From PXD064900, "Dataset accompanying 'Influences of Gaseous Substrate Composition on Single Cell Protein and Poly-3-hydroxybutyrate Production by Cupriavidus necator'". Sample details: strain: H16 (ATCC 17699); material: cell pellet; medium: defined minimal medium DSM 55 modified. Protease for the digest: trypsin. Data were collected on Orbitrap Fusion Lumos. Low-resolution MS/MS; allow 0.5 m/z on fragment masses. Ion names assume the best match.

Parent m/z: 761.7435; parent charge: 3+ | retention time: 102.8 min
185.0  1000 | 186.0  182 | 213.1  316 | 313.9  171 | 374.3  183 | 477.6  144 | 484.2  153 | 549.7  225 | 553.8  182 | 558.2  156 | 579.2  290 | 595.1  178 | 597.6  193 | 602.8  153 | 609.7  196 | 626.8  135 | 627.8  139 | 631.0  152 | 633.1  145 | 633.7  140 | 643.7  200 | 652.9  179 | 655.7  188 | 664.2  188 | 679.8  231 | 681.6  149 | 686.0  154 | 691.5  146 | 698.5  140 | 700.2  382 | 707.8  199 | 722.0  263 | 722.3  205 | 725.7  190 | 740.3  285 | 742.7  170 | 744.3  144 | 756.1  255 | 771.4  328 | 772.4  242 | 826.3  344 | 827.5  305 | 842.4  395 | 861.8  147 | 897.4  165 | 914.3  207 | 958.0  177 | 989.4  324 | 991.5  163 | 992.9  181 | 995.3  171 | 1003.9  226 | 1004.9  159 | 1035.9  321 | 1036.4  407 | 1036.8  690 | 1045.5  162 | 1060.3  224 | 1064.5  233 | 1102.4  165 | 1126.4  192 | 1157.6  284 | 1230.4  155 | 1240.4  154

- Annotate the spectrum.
  374.3: y3 | 700.2: y6 | 771.4: y7 | 842.4: y8 | 989.4: y9 | 1157.6: y11 | 579.2: y11^2+ | 826.3: y15^2+ | 992.9: y18^2+ | 1036.4: y19^2+ | 213.1: b2 | 633.1: b6 | 1126.4: b10 | 185.0: a2

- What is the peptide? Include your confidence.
  * VLSDM(+15.99)AIHDKPAFAAIVNQVK (prob. 0.99)